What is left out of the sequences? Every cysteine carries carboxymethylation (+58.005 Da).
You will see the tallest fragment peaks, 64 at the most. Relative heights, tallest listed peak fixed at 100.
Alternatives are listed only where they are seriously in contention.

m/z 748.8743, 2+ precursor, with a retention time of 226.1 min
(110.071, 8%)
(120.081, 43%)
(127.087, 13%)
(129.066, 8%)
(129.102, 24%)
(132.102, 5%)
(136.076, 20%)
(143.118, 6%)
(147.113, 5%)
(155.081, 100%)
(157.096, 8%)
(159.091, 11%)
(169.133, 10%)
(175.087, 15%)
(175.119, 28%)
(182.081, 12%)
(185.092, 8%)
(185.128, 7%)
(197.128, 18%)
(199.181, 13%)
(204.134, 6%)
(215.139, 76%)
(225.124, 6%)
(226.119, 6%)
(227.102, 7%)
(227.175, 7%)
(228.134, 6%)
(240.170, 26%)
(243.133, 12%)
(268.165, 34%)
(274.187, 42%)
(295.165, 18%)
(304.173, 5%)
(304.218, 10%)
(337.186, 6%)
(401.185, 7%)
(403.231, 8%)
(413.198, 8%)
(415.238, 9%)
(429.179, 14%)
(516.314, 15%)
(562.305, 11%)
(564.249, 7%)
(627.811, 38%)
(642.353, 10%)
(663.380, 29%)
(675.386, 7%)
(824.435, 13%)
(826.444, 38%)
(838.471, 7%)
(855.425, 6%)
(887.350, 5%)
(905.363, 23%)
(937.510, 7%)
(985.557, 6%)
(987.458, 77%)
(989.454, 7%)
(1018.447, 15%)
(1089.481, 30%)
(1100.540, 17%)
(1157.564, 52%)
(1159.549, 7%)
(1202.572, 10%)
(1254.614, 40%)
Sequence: EIPGICYFLEVR
Match confidence: 0.99
Modifications: only the fixed ones
Elemental formula: C69H105N15O20S
Precursor mass error: -2.7 ppm
Share of listed intensity explained: 61%
Taxon: Callithrix jacchus
Measured neutral mass: 1495.734 Da
Order taken from the database: E1-I2
Identified fragments: 120.08 imm F; 127.09 int. PG-28; 136.08 imm Y; 155.08 int. PG; 175.12 y1; 215.14 a2; 225.12 b2-18; 243.13 b2; 268.17 int. IPG; 274.19 y2; 403.23 y3; 429.18 int. PGIC; 516.31 y4; 627.81 y10^2+; 663.38 y5; 826.44 y6; 987.46 y7; 1100.54 y8; 1157.56 y9; 1254.61 y10

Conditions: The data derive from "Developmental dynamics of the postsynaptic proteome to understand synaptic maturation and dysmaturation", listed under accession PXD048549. Organisms in this study: Callithrix jacchus and Mus musculus. Proteins were subjected to digestion with trypsin. The instrument was Q Exactive HF-X, and the fragmentation method was HCD.